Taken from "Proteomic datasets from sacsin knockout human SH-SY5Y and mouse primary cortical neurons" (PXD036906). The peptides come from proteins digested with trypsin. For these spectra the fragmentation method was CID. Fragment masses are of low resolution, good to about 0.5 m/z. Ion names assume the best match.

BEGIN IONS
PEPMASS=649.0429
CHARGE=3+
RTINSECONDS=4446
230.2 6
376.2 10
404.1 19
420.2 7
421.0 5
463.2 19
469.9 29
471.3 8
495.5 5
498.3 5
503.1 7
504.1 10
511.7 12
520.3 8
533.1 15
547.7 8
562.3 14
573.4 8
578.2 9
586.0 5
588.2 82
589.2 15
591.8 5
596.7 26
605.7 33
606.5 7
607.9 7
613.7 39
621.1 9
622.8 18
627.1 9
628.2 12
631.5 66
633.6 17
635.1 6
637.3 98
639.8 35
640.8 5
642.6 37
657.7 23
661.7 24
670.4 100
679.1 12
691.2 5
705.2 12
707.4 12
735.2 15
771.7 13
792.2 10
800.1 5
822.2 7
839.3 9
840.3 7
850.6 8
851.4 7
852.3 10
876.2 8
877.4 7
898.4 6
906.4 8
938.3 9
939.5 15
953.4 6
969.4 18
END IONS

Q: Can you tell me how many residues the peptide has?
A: 15 residues in total.

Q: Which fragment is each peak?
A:
y1	376.2
y3	588.2
y4	735.2
b7^2	420.2
b8^2	469.9
b9^2	498.3
b10^2	562.3
b11^2	605.7
b12-18^2	670.4
y3 M+1	589.2

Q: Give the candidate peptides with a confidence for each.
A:
1) (tmt)-ASLGPIAVGQSFPDK(tmt), probability 99%